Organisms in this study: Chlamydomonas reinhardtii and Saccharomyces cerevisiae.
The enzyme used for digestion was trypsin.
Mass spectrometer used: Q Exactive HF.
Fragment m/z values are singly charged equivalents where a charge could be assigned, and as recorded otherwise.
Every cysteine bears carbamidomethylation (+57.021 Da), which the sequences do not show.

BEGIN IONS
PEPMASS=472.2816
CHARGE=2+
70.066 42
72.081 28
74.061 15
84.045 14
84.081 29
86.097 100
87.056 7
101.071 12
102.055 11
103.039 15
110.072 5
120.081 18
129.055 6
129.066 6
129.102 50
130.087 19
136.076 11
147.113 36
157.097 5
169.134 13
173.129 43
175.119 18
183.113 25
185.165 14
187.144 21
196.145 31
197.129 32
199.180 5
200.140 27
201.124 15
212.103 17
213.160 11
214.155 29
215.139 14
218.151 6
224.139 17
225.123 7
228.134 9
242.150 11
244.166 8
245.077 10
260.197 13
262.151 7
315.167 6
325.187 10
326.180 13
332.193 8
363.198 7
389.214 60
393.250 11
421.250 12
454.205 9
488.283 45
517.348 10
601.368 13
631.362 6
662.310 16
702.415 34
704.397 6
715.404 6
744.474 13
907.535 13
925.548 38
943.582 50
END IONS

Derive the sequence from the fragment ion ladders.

The uncharged mass of the precursor at m/z 472.2816 (2+) is 942.549 Da.

y series, read from the C-terminus, starting from water plus a proton (19.018):
y1 147.113: +128.095 = K
y2 218.151: +71.038 = A
y? 332.193: +114.042 = possibly N, or G + G
y? 389.214: +57.021 = G
y? 488.283: +99.069 = V
y? 601.368: +113.085 = L/I
y? 702.415: +101.047 = T
Gap from the last y ion to MH+: 241.14 = perhaps L/I + Q (order unknown)

Sequence with mass gaps: <gap 241.14>TLVG<gap 114.042>AK. Read L as L or I.

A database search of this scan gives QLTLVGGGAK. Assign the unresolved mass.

QL accounts for the 241.14 gap (calc. 241.143).
GG accounts for the 114.042 gap (calc. 114.043).
Peptide mass: 942.550 Da (calculated).

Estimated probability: 0.99
Annotation: 72.081 -> imm V, 74.061 -> imm T, 84.045 -> imm Q-NH3, 84.081 -> imm K-NH3, 86.097 -> imm L/I, 101.071 -> a1, 129.102 -> y1-H2O, 130.087 -> y1-NH3, 147.113 -> y1, 200.140 -> y2-H2O, 201.124 -> y2-NH3, 214.155 -> a2, 218.151 -> y2, 224.139 -> b2-H2O, 225.123 -> b2-NH3, 242.150 -> b2, 315.167 -> y4-NH3, 325.187 -> b3-H2O, 332.193 -> y4, 389.214 -> y5, 488.283 -> y6, 601.368 -> y7, 702.415 -> y8